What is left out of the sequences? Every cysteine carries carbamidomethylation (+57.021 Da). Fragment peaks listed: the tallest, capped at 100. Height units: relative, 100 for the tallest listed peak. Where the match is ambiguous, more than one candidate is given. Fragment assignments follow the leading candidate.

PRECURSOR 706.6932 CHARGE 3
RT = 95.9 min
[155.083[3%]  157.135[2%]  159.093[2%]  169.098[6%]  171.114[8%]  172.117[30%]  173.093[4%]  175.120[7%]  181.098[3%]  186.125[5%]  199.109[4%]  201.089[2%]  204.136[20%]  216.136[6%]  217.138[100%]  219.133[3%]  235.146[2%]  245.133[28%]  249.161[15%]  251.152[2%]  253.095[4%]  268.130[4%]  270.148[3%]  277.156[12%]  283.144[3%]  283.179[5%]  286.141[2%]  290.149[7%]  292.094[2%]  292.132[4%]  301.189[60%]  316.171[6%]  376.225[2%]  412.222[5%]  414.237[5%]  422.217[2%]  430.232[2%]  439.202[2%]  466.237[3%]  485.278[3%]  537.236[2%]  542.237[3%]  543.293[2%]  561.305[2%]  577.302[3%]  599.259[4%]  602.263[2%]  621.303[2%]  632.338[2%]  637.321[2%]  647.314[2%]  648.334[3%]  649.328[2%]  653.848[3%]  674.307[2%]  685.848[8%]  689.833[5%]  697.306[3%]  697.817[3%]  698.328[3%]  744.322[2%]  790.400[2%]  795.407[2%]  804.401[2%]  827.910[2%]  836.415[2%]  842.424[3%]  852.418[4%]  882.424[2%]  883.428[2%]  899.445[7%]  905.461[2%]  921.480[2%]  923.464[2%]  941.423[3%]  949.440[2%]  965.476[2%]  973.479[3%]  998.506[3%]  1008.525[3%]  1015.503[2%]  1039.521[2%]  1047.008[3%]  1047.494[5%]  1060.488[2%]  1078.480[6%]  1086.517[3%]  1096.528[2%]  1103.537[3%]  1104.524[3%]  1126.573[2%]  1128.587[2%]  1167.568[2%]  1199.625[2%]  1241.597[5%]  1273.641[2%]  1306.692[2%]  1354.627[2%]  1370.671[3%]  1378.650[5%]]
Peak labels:
- 204.14: y2 +GK
- 466.24: y4 +FD
- 1039.52: y9
- 1273.64: y11 +PH
- 637.32: y11^2
- 1370.67: y12 +P
- 685.85: y12^2
- 836.42: y15^2 +ETA
- 921.48: y17^2 +VA
- 277.16: b2 +LY
- 376.23: b3 +V
- 186.13: y2-H2O
- 1306.69: y12-CH4SO
- 653.85: y12-CH4SO^2
- 827.91: y15-NH3^2
- 249.16: a2
Proposed sequence: LYVAETAPPHIM[Oxidation]VVDFDGK - highly likely, 90%
PTMs: oxidation on M12 | Theoretical neutral mass: 2117.0503 Da | Bond coverage: 8 of 18 | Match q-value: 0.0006 | Measured neutral mass: 2117.058 Da
Another precursor seems to contribute: MIAPTSKFYQYIHDQVGHGAFEPGK [z=4] - b2 245.13, y3 301.19, b3 316.17, y4 430.23, y5 577.30, y8 842.42, y9 899.45, y11 1126.57, y12 1241.60

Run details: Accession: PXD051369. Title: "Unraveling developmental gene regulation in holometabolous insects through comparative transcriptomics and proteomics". organism=Bombyx mori. The sample: material: whole animal; time: egg, freshly laid (white); stage: egg. The protease here was trypsin. The spectra come from Orbitrap Exploris 480, and fragmentation was by HCD.